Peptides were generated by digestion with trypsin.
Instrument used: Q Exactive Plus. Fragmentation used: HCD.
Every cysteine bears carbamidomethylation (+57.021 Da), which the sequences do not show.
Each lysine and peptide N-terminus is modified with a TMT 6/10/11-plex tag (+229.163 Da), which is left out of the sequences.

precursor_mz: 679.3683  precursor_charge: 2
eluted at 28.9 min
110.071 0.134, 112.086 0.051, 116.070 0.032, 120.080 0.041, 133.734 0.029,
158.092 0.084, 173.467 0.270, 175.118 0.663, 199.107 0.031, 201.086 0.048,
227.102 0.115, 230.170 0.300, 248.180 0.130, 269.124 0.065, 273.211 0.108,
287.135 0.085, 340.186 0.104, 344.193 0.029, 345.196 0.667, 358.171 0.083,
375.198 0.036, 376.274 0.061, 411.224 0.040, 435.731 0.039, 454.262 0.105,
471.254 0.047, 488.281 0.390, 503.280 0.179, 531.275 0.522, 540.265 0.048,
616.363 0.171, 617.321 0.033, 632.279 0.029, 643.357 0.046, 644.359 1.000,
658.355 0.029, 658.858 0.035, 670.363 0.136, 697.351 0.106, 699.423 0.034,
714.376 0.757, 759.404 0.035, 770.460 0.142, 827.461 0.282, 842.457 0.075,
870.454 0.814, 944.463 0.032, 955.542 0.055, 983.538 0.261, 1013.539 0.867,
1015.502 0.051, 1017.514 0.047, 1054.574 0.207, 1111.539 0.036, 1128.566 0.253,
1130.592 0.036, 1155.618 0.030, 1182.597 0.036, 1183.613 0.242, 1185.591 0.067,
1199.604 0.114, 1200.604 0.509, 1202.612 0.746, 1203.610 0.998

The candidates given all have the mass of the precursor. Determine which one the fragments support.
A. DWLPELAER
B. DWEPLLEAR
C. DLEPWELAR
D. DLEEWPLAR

Option A, DWLPELAER.

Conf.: 99%
Annotated peaks: 112.086 -> immonium R-NH3, 158.092 -> y1-NH3, 175.118 -> y1, 199.107 -> internal PE-CO, 201.086 -> internal AE, 227.102 -> internal PE, 230.170 -> intact tag, 287.135 -> y2-NH3, 340.186 -> internal LPE, 345.196 -> b1, 358.171 -> y3-NH3, 375.198 -> y3, 411.224 -> internal PELA, 471.254 -> y4-NH3, 488.281 -> y4, 503.280 -> a2, 531.275 -> b2, 540.265 -> internal PELAE, 616.363 -> a3, 617.321 -> y5, 644.359 -> b3, 670.363 -> precursor-H2O++, 697.351 -> y6-NH3, 714.376 -> y6, 827.461 -> y7, 842.457 -> a5, 870.454 -> b5, 955.542 -> a6, 983.538 -> b6, 1013.539 -> y8, 1054.574 -> b7, 1155.618 -> a8, 1183.613 -> b8